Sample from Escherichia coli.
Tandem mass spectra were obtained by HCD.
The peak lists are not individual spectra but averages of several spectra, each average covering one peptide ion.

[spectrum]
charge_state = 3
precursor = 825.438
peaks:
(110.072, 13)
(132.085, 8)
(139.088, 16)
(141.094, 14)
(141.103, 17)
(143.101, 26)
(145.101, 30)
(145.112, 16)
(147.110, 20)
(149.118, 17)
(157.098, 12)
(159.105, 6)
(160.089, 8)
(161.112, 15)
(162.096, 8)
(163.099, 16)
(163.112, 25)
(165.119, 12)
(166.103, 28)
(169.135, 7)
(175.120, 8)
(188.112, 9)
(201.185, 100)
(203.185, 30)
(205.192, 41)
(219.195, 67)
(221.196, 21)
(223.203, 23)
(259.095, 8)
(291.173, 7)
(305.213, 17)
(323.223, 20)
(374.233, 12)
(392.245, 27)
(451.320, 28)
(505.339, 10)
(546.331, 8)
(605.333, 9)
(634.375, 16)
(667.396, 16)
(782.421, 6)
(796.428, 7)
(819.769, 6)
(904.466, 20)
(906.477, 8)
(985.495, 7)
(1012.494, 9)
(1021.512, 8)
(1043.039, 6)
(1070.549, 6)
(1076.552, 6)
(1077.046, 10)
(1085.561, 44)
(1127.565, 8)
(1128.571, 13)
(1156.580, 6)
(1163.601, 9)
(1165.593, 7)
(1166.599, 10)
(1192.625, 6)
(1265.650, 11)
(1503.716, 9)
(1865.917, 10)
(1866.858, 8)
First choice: [+304.2054]-SLETGNFRPVGETDSEK[+304.2054] - 99%
Calculated monoisotopic mass: 2473.2910 Da
Intensity explained: 20%
Cleavages seen: 10 of 16
Peak annotations: 451.320 = y1+ | 392.245 = b1+ | 904.466 = b14++ | 305.213 = whole tag | 634.375 = b3+ | 667.396 = y3+ | 1265.650 = y9+ | 505.339 = b2+ | 1012.494 = y6+ | 605.333 = b8++ | 906.477 = b6+ | 796.428 = b12++ | 985.495 = y15++ | 1192.625 = b8-NH3+ | 819.769 = parent-NH3+++ | 782.421 = y4+